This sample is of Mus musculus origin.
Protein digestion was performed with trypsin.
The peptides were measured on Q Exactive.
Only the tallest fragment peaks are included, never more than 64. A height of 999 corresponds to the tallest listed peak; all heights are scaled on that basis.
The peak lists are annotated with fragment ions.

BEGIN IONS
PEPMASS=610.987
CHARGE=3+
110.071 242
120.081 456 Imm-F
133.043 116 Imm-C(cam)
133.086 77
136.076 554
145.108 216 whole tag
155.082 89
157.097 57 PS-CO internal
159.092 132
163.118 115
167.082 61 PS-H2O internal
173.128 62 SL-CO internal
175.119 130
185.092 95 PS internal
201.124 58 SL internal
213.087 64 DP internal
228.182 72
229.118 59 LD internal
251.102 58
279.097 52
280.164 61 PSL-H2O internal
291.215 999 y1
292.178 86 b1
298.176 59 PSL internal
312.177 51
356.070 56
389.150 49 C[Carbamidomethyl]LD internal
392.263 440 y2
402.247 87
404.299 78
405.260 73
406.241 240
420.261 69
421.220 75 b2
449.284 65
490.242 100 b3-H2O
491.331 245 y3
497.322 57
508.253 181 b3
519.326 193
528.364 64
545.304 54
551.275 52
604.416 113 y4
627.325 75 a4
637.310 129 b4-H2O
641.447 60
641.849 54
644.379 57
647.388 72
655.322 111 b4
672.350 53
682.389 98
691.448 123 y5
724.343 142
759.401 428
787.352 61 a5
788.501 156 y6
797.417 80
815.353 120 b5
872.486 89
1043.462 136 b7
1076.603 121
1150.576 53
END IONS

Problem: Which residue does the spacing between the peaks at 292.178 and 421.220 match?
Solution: The step is 129.042; glutamate (E) has residue mass 129.043 and matches it.

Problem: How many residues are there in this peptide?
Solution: 13 residues.

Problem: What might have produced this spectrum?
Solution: [iTRAQ4plex]-FESFC[Carbamidomethyl]LDPSLVTK[iTRAQ4plex] - confident, 99%

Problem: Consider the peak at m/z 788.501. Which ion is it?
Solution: The ion y6 gives the peak at m/z 788.501; it corresponds to the last 6 residues (PSLVTK), charge 1+.

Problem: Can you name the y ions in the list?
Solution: y1, y2, y3, y4, y5 and y6.

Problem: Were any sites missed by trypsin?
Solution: Zero.